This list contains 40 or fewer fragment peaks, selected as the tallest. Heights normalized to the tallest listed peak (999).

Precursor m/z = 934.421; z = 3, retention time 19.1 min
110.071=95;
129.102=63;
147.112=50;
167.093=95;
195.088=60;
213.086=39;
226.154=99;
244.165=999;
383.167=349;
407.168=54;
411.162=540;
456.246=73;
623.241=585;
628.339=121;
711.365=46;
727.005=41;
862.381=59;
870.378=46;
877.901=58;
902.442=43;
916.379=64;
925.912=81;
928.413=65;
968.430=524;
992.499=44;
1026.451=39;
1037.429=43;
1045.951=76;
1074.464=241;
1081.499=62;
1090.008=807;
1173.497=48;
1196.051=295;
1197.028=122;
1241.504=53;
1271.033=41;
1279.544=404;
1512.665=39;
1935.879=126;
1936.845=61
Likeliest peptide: SEGHPDPPTESRSC(cam)SQGPPSPASPDPK (prob. 90%)
Modifications: carbamidomethylation on C14
Chemical formula: C115H177N35O45S
Bonds covered: 8 of 26
Residues whose order the peaks leave open: S1-H4, P5-D6, P7-E10, S11-G17, P18-S20, P21-S23, P24-D25
Peak assignments: 110.071 [imm. H], 129.102 [y1-H2O], 147.112 [y1], 167.093 [int GH-CO], 195.088 [int GH], 213.086 [int PD], 226.154 [y2-H2O], 244.165 [y2], 383.167 [a4], 407.168 [int GHPD], 411.162 [b4], 456.246 [y4], 623.241 [b6], 711.365 [y7], 877.901 [y17^2+], 928.413 [p-H2O^3+], 992.499 [y10], 1037.429 [b20-NH3^2+], 1045.951 [b20^2+], 1081.499 [y21-NH3^2+], 1090.008 [y21^2+], 1173.497 [b23^2+], 1196.051 [y23^2+], 1271.033 [b25-NH3^2+], 1279.544 [b25^2+]

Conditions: Sample details: run type: standard. Frag. method: HCD. These are synthetic peptides, not a digest.